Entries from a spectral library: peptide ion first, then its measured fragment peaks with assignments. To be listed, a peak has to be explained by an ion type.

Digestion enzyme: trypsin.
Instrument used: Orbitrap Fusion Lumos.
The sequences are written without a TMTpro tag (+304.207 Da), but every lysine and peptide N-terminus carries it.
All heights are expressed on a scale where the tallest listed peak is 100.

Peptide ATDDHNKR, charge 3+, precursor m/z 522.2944
175.12	12	y(1)
304.21	2	y(2)^2
305.21	5	tag ion
361.24	2	y(3)^2
376.25	9	b(1)
421.25	4	y(4)-NH3^2
429.77	100	y(4)^2
477.30	3	b(2)
478.76	3	y(5)-NH3^2
479.73	5	b(6)^2
487.28	38	y(5)^2
516.29	9	p-H2O^3
590.39	3	y(2)-NH3
592.33	24	b(3)
595.32	4	y(7)^2
707.35	49	b(4)
844.41	3	b(5)
858.53	5	y(4)
958.45	2	b(6)
973.55	2	y(5)
1189.63	3	y(7)
Est. probability: 0.99

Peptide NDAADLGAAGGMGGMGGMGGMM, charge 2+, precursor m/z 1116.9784
150.06	6	y(1)
189.07	6	internal GM
246.09	20	internal GGM
281.10	11	y(2)
303.11	10	internal GGMG
377.13	6	y(4)-H2O
395.14	7	y(4)
419.26	15	b(1)
534.28	40	b(2)
605.32	28	b(3)
640.22	8	y(7)
648.36	5	a(4)
676.36	31	b(4)
791.38	100	b(5)
876.47	5	a(6)
904.47	45	b(6)
961.49	46	b(7)
1004.53	11	a(8)
1014.52	5	b(8)-H2O
1032.53	56	b(8)
1075.57	4	a(9)
1103.56	38	b(9)
1160.58	15	b(10)
1217.61	21	b(11)
1348.65	10	b(12)
1349.65	10	b(12) isotope
1405.67	5	b(13)
1406.67	6	b(13) isotope
1462.69	7	b(14)
1463.69	9	b(14) isotope
Est. probability: 0.99